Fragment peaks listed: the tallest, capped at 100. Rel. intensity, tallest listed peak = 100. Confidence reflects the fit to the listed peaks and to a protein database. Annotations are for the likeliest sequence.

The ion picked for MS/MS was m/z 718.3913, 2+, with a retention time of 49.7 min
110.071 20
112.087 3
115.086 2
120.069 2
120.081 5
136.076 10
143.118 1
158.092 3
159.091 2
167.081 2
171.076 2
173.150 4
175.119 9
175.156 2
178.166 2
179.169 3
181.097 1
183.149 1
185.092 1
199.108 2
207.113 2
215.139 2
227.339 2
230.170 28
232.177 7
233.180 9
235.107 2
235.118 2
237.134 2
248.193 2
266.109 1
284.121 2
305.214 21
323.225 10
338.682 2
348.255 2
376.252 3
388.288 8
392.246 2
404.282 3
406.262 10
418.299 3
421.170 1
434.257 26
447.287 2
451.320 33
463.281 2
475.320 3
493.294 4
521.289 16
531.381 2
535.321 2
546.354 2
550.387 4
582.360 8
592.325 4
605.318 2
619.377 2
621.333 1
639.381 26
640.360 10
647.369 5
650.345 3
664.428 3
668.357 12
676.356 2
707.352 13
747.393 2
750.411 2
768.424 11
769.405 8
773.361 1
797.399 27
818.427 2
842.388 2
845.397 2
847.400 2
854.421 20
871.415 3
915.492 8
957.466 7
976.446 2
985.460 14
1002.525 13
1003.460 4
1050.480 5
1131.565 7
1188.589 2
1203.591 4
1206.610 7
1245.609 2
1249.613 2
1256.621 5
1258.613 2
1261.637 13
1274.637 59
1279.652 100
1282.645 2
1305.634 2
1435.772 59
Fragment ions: 451.320: y1 +K[+304.2071]; 582.360: y2 +M; 639.381: y3 +G; 768.424: y4 +E; 915.492: y5 +F; 1002.525: y6 +S; 434.257: b1 +[+304.2071]-E; 521.289: b2 +S; 668.357: b3 +F; 797.399: b4 +E; 854.421: b5 +G; 985.460: b6 +M; 750.411: y4-H2O; 650.345: b3-H2O; 406.262: a1; 493.294: a2; 640.360: a3; 769.405: a4; 957.466: a6; 1435.772: precursor; 421.170: internal SFEG; 120.081: immonium F; 305.214: tag ion
Candidate peptides:
1. [+304.2071]-ESFEGMK[+304.2071] 99%
Chemical formula: C51[13C]14H104N10[15N]4O19S
Monoisotopic mass: 1434.7674 Da
Explained intensity: 43%
Source protein: Transmembrane protein 87A (Predicted) (Tmem87a, A6HPI7)
Position in protein: 522-528
Taxon: Rattus norvegicus
Precursor neutral mass: 1434.768 Da
Residues the ladder does not order: none

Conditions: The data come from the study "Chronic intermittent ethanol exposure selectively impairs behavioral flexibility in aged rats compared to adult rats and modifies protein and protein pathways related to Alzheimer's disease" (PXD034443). The sample material stems from Rattus norvegicus. Sample conditions: material: hippocampus; time: young adult (8 weeks old at start); tmt mix: ethanol gavage and water gavage rats; fraction: 22. Digestion enzyme: trypsin. Acquired on Q Exactive HF.